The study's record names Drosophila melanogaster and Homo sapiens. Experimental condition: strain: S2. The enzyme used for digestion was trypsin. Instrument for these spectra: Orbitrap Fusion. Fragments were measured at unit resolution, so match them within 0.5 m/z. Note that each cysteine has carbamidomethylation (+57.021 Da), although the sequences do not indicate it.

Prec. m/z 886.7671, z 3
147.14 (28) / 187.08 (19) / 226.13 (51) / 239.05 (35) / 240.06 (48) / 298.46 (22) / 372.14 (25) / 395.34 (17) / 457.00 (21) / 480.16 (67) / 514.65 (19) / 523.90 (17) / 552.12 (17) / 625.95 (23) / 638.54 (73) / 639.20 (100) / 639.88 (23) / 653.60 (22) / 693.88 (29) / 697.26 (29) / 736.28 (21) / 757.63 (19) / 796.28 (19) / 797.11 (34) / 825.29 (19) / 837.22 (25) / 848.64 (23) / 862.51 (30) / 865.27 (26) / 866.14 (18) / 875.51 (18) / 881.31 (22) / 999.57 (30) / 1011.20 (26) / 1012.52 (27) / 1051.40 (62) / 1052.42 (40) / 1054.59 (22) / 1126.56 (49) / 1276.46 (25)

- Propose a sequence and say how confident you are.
  THTQQTQSVDQQPQSVEQQPHVK (0.99)

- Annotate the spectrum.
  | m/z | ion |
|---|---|
| 147.14 | y1 |
| 480.16 | y4 |
| 736.28 | y6 |
| 865.27 | y7 |
| 1051.40 | y9 |
| 1276.46 | y11 |
| 639.20 | y11 2+ |
| 239.05 | b2 |
| 298.46 | b5 2+ |
| 697.26 | b6 |
| 825.29 | b7 |
| 457.00 | b8 2+ |
| 1011.20 | b9 |
| 1126.56 | b10 |
| 693.88 | y12-H2O 2+ |
| 866.14 | y7 isotope |
| 1052.42 | y9 isotope |

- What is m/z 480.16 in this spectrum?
  m/z 480.16 is assigned as y4, that is, the last 4 residues (PHVK), charge 1+.